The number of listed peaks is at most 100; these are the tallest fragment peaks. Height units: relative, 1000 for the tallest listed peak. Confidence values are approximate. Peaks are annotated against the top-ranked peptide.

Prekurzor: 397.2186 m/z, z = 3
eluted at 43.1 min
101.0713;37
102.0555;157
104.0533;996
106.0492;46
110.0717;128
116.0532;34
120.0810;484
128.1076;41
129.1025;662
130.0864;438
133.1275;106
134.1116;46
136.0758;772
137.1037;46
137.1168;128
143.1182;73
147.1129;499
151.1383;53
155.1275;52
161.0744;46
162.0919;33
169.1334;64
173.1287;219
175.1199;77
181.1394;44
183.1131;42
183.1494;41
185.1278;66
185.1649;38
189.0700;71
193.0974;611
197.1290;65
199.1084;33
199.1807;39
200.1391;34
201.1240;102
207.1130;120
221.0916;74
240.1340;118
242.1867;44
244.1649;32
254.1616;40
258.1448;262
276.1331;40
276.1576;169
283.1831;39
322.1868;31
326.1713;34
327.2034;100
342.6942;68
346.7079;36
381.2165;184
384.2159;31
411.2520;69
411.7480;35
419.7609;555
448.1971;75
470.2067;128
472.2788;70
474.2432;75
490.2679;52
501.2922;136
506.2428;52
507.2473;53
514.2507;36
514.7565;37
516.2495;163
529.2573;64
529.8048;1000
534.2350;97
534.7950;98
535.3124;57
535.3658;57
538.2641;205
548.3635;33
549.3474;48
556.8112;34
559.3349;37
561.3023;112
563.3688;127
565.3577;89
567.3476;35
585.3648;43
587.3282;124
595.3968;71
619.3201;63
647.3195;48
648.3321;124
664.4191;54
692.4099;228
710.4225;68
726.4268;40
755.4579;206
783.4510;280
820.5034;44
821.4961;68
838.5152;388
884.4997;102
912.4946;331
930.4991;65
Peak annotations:
y1 +K 147.1129
y2 +E 276.1576
y4 +PV 472.2788
y5 +L 585.3648
y7 +PR 838.5152
y7++ 419.7609
y8++ +Y 501.2922
y9++ +G 529.8048
b2 +MG 189.0700
y1-H2O 129.1025
y1-NH3 130.0864
y2-H2O 258.1448
y5-H2O 567.3476
y7-H2O 820.5034
y7-NH3 821.4961
y7-NH3++ 411.2520
a2 161.0744
internal PV-CO 169.1334
internal GY-CO 193.0974
internal PV 197.1290
internal GY 221.0916
internal PR 254.1616
internal PVE 326.1713
internal PRLPV 563.3688
internal PRLPVE 692.4099
imm(E) 102.0555
imm(M) 104.0533
imm(Y) 136.0758
Peptide: MGYPRLPVEK
Confidence in the match: high
Competing matches: none close
PTMs: none
Formula: C54H88N14O14S
Calculated mass: 1188.6325 Da
Cleavages seen: 7 of 9
Measured neutral mass: 1188.634 Da
Residues the ladder does not order: P4-R5, P7-V8

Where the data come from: Organism(s): Homo sapiens. Recorded for this sample: extract: whole proteome; method: triplex SILAC (light/medium/heavy), basic reversed-phase fractionation, Q Exactive; silac mix: light DMSO, medium lenalidomide 1 uM, heavy lenalidomide 10 uM; fraction: 06. Proteolytic enzyme: trypsin. The peptide ions were fragmented by HCD.